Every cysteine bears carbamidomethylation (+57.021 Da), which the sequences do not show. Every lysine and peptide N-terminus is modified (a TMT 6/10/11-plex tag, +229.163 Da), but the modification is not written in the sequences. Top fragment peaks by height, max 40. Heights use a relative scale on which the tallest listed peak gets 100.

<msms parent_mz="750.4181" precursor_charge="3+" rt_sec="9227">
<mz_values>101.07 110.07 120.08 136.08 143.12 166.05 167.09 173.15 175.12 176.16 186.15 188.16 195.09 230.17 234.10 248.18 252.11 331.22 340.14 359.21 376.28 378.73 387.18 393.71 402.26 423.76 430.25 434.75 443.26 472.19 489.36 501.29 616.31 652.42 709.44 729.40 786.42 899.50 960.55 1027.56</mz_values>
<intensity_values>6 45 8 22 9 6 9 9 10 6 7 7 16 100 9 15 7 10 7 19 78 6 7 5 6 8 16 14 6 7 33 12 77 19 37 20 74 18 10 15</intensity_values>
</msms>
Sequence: EAADLGIQVYGGHGYIK (confidence 99%)
PTMs: only the fixed ones
Theoretical neutral mass: 2248.2258 Da
Mass error: +3.0 ppm
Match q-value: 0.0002
Precursor neutral mass: 2248.232 Da
Order not fixed by the main ion series: V9-Y10
Fragment ions: 101.07: Q immonium | 110.07: H immonium | 136.08: Y immonium | 167.09: internal GH-CO | 195.09: internal GH | 230.17: tag ion | 252.11: internal GGH | 331.22: a1+ | 359.21: b1+ | 376.28: y1+ | 402.26: a2+ | 423.76: y5++ | 430.25: b2+ | 489.36: y2+ | 501.29: b3+ | 616.31: b4+ | 652.42: y3+ | 709.44: y4+ | 729.40: b5+ | 786.42: b6+ | 899.50: b7+ | 960.55: y7+ | 1027.56: b8+

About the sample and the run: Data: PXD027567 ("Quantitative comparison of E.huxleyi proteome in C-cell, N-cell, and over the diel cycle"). Species: Emiliania huxleyi. Peptides were generated by digestion with trypsin. These are HCD spectra acquired on Q Exactive HF.